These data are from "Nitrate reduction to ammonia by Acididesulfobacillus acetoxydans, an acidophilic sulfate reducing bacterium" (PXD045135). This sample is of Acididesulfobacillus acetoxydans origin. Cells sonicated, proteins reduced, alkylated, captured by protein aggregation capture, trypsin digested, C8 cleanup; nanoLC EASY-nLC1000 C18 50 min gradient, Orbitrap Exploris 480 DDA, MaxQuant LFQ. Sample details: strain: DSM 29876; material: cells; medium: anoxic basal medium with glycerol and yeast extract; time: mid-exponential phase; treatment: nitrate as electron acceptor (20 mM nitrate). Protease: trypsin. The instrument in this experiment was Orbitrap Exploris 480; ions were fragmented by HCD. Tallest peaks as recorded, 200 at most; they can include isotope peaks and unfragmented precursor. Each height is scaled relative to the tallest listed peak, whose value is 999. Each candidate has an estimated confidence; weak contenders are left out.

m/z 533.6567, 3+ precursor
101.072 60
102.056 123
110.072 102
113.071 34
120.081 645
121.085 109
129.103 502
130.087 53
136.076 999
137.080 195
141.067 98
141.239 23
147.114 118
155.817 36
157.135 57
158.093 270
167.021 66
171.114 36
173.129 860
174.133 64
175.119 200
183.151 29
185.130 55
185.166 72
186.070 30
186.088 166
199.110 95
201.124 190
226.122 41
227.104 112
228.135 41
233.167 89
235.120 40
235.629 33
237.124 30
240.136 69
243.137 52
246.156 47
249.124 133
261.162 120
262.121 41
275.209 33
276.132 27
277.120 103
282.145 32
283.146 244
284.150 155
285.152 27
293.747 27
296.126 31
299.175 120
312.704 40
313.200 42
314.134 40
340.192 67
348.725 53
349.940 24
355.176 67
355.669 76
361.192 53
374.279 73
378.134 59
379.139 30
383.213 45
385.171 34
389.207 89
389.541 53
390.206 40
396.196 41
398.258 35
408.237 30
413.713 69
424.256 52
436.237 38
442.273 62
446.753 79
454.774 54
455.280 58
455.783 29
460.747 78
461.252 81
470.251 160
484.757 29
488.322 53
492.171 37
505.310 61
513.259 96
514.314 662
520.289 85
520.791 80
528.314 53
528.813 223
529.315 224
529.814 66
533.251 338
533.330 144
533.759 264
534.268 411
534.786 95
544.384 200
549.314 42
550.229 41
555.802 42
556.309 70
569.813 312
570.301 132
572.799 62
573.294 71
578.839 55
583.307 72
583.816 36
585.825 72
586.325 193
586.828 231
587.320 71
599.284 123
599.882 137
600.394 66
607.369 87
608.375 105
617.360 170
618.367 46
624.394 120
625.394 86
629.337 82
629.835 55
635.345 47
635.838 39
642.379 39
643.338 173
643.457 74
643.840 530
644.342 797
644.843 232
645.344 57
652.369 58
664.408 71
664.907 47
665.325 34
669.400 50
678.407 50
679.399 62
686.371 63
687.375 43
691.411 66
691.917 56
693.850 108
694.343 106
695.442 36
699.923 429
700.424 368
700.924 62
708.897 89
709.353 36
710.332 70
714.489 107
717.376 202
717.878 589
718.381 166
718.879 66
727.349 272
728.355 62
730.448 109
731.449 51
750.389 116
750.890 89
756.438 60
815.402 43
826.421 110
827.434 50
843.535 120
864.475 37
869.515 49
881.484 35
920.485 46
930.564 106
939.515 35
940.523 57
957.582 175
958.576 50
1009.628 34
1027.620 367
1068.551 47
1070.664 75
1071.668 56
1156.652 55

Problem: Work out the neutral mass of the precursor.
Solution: 1597.948 Da, calculated as (m/z − 1.00728) × 3.

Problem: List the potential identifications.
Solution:
  SLAEKLNLLENKVK 0.99

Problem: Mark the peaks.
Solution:
- y1, 147.11
- y3, 374.28
- y4, 488.32
- y5, 617.36
- y6, 730.45
- y7, 843.54
- y8, 957.58
- y9, 1070.66
- y10++, 599.88
- y11++, 664.41
- y12++, 699.92
- b2, 201.12
- b6, 642.38
- b7, 756.44
- b8, 869.52
- y1-H2O, 129.10
- y1-NH3, 130.09
- y12-NH3++, 691.41
- a2, 173.13
- Imm-E, 102.06
- a2 isotope, 174.13
- y5 isotope, 618.37
- y11++ isotope, 664.91
- y12-NH3++ isotope, 691.92
- y12++ isotope, 700.42
- y12++ 2nd isotope, 700.92
- y6 isotope, 731.45
- y9 isotope, 1071.67
Likely co-fragmented peptide: IGAGHLHPHFAFVDPELVQESHAR, charge 5, m/z 533.68; its peaks: b2 171.11, y1 175.12, y2 246.16, b4 299.18, y4 470.25, b6 549.31, y6 727.35, y7 826.42, b9 920.49, y9 1068.55